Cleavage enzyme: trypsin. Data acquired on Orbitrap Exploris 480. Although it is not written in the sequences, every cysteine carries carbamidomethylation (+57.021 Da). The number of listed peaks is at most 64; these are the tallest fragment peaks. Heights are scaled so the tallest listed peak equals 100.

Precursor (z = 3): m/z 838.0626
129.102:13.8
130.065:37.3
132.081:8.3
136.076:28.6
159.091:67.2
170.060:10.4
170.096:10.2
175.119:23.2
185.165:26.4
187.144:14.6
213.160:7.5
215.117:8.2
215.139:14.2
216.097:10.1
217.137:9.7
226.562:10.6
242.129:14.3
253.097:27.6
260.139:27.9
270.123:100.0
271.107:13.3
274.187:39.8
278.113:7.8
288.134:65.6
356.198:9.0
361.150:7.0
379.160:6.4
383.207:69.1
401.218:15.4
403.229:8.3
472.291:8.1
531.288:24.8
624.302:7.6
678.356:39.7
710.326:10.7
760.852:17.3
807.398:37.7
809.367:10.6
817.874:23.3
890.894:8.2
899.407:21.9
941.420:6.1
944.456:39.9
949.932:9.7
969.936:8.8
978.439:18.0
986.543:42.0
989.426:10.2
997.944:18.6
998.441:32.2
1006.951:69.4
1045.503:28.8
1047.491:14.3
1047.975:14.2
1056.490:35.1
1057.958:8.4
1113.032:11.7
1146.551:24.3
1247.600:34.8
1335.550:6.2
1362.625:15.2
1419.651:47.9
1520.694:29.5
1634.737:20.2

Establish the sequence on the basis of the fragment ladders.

Given a precursor m/z of 838.0626 and a charge of 3+, the neutral mass equals 2511.166 Da.

Reading from the C-terminal end, the y series starts at water plus a proton (19.018):
y1 175.119: +156.101 = R
y2 274.187: +99.068 = V
y3 403.229: +129.042 = E
y 531.288: +128.059 = a gap consistent with Q, or A + G
y 678.356: +147.068 = F
y 807.398: +129.042 = E
y 944.456: +137.058 = H
y 1045.503: +101.047 = T
y 1146.551: +101.048 = T
y 1247.600: +101.049 = T
y 1362.625: +115.025 = D
y 1419.651: +57.026 = G
y 1520.694: +101.043 = T
y 1634.737: +114.043 = N
Gap between the last y ion and the whole peptide (MH+): 877.44 = residues left unassigned

Series: b; read from: N-terminus; start: a proton (1.007):
b2 288.134: +287.127 = a gap consistent with M + R, or T + W
b3 401.218: +113.084 = L/I

Between the cleavages of b 401.218 and y 1634.737, by the precursor mass: 477.23 = residues left unassigned

Combined: [gap 287.127]L[gap 477.23]NTGDTTTHEF[gap 128.059]EVR. These steps give only the mass of each gap. Read L as L or I.

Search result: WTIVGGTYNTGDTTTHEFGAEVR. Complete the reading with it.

- WT: calculated 287.127, observed 287.127
- VGGTY: calculated 477.222, observed 477.23
- GA: calculated 128.059, observed 128.059
Total: 2511.167 Da calculated, 2511.166 Da from the precursor.

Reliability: very high
Fragment matches:
y1 175.119
y2 274.187
y3 403.229
y5 531.288
y6 678.356
y7 807.398
y8 944.456
y9 1045.503
y10 1146.551
y11 1247.600
y11^2 624.302
y12 1362.625
y13 1419.651
y13^2 710.326
y14 1520.694
y14^2 760.852
y15 1634.737
y15^2 817.874
y16^2 899.407
y17^2 949.932
y18^2 978.439
y19^2 1006.951
y20^2 1056.490
y21^2 1113.032
b2 288.134
b3 401.218
y15-17^2 809.367
y16-17^2 890.894
y17-17^2 941.420
y19-18^2 997.944
y19-17^2 998.441
y20-17^2 1047.975
b2-18 270.123
b3-18 383.207
a2 260.139
IV-28 internal 185.165
TI-28 internal 187.144
IV internal 213.160
TI internal 215.139
NT internal 216.097
YN internal 278.113
TYN-18 internal 361.150
TYN internal 379.160
imm. Y 136.076
imm. W 159.091